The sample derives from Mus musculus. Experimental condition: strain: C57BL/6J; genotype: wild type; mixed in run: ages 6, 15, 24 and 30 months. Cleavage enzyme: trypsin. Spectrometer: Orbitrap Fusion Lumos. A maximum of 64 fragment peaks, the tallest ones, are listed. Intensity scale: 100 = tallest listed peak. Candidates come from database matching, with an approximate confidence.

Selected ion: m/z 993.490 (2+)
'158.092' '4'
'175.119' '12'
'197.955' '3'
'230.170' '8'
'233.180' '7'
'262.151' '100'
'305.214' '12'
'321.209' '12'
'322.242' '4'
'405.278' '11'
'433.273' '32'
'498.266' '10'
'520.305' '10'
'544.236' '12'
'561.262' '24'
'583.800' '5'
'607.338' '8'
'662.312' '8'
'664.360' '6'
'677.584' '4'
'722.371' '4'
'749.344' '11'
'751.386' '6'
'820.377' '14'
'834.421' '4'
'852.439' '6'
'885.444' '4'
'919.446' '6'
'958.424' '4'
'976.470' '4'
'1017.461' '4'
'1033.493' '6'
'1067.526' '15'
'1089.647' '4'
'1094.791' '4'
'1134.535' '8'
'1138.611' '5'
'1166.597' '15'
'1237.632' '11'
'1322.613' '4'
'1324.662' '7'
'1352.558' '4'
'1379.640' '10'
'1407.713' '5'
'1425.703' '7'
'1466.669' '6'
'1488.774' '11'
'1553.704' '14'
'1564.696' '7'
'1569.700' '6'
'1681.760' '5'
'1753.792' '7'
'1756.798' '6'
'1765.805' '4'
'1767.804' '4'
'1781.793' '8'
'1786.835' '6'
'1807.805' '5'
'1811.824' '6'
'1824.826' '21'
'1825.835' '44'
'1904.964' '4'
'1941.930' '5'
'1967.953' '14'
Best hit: (+304.21)-QSSGSTTNVASTPSDSR
Conf.: confident, 99%
Alternatives: n/a
Formula: C72[13C]7H133N23[15N]2O34; Calculated monoisotopic mass: 1984.9622 Da; Intensity explained: 61%; Cleavages seen: 14 of 16; Protein: CLIP-associating protein 1 (Clasp1, A0A087WQ31); Protein's organism: Mus musculus; Precursor neutral mass: 1984.965 Da
Identified fragments:
mz,ion
158.092,y1-NH3
175.119,y1
262.151,y2
305.214,cleaved tag
405.278,a1
433.273,b1
520.305,b2
544.236,y5-NH3
561.262,y5
607.338,b3
662.312,y6
664.360,b4
749.344,y7
751.386,b5
820.377,y8
834.421,b6-H2O
852.439,b6
919.446,y9
1033.493,y10
1067.526,b8
1134.535,y11
1166.597,b9
1237.632,b10
1322.613,y13
1324.662,b11
1379.640,y14
1407.713,b12-H2O
1425.703,b12
1466.669,y15
1553.704,y16